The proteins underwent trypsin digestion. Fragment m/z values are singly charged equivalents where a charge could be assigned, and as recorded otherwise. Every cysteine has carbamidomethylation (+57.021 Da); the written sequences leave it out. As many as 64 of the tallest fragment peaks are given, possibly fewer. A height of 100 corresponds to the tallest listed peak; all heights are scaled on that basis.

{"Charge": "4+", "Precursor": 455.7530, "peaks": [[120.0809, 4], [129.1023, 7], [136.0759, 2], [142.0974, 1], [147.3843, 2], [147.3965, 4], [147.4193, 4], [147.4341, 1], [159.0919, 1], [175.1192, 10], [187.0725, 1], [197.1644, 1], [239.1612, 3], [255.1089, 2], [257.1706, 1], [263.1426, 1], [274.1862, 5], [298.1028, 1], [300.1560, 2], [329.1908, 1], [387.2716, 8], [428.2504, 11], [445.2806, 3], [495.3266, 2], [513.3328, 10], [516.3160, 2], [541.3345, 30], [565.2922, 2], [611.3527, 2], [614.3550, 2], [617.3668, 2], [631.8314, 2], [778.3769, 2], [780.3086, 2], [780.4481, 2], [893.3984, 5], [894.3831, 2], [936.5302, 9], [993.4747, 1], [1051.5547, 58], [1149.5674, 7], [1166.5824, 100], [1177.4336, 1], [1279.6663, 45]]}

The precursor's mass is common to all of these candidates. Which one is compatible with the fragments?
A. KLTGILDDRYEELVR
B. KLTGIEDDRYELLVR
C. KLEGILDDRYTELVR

C (KLEGILDDRYTELVR).

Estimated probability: 0.99
Peak assignments: 175.1192 (y1+) | 274.1862 (y2+) | 387.2716 (y3+) | 516.3160 (y4+) | 617.3668 (y5+) | 936.5302 (y7+) | 1051.5547 (y8+) | 1166.5824 (y9+) | 1279.6663 (y10+) | 428.2504 (b4+) | 541.3345 (b5+) | 187.0725 (int EG) | 300.1560 (int LEG) | 136.0759 (imm(Y))